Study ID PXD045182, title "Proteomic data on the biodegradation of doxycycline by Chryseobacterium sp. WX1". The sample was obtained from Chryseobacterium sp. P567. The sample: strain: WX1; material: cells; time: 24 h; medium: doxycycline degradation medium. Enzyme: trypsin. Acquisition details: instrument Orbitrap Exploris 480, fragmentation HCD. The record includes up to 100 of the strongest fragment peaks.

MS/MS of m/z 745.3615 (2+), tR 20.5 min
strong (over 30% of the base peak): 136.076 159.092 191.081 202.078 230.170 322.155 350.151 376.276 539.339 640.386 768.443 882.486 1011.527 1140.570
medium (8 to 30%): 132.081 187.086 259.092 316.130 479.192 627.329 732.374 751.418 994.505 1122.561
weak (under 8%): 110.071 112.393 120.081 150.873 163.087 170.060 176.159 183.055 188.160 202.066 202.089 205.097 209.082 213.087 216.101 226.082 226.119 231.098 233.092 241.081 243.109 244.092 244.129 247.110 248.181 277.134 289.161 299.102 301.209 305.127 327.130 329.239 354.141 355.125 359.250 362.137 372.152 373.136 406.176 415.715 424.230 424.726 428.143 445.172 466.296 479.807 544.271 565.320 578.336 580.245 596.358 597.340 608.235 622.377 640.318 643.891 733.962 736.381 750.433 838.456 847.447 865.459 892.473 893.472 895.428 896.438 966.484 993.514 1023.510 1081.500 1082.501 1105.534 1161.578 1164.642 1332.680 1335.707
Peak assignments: y1 +K[+229.1629] at 376.276, y2 +Y at 539.339, y3 +T at 640.386, y4 +Q at 768.443, y5 +N at 882.486, y6 +E at 1011.527, y7 +E at 1140.570, b2 +YW at 350.151, b3 +E at 479.192, b4 +E at 608.235, y1-NH3 at 359.250, y3-H2O at 622.377, y4-H2O at 750.433, y4-NH3 at 751.418, y5-NH3 at 865.459, y6-H2O at 993.514, y6-NH3 at 994.505, y7-H2O at 1122.561, a2 at 322.155, int. EN-H2O at 226.082, int. EE-CO at 231.098, int. EE-H2O at 241.081, int. NQ at 243.109, int. EN at 244.092, int. EE at 259.092, int. WE at 316.130, int. ENQ-H2O at 354.141, int. EEN-H2O at 355.125, int. ENQ at 372.152, int. EEN at 373.136, int. WEE at 445.172, imm(Y) at 136.076, imm(W) at 159.092, intact tag at 230.170
Best hit: YWEENQTYK[+229.1629]
Probability correct: 0.99
PTMs: a TMT 6/10/11-plex tag on K9
Bond coverage: 7 of 8